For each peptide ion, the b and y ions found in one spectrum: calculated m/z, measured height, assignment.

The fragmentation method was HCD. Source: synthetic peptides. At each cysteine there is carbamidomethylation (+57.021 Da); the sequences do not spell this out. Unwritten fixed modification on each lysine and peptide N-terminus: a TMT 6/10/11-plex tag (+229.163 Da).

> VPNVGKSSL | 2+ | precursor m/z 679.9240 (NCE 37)
  329.239, 100 (b1)
  426.291, 1 (b2)
  515.808, 10 (y8++)
  527.345, 4 (b6++)
  540.334, 4 (b3)
  570.861, 3 (b7++)
  614.377, 4 (b8++)
  639.403, 4 (b4)
  663.424, 4 (y4)
  696.424, 1 (b5)
  720.445, 16 (y5)
  819.514, 7 (y6)
  933.557, 5 (y7)
  1030.609, 72 (y8)

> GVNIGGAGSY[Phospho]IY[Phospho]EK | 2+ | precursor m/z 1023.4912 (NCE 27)
  287.192, 14 (b1)
  376.276, 100 (y1)
  386.260, 44 (b2)
  500.303, 54 (b3)
  505.318, 23 (y2)
  613.387, 66 (b4)
  670.409, 38 (b5)
  727.430, 21 (b6)
  748.348, 14 (y3)
  798.467, 50 (b7)
  855.489, 13 (b8)
  861.432, 17 (y4)
  1248.515, 33 (y7)
  1319.552, 17 (y8)
  1376.574, 18 (y9)
  1433.595, 35 (y10)
  1660.722, 16 (y12)

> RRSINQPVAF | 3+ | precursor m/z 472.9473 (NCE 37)
  166.086, 38 (y1)
  237.123, 9 (y2)
  386.271, 1 (b1)
  428.769, 23 (b5++)
  492.799, 100 (b6++)
  541.325, 36 (b7++)
  590.859, 25 (b8++)
  626.378, 5 (b9++)
  856.531, 2 (b5)
  984.590, 1 (b6)
  1081.643, 1 (b7)

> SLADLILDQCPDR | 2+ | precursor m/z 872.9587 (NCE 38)
  175.119, 76 (y1)
  290.146, 1 (y2)
  317.202, 51 (b1)
  387.199, 20 (y3)
  430.286, 31 (b2)
  501.323, 19 (b3)
  547.229, 9 (y4)
  616.350, 100 (b4)
  675.288, 100 (y5)
  729.434, 54 (b5)
  790.315, 9 (y6)
  842.518, 38 (b6)
  903.399, 13 (y7)
  955.603, 9 (b7)
  1016.483, 10 (y8)
  1070.630, 27 (b8)
  1129.567, 28 (y9)
  1198.688, 3 (b9)
  1244.594, 7 (y10)
  1315.631, 11 (y11)
  1358.719, 1 (b10)
  1428.715, 5 (y12)
  1570.798, 3 (b12)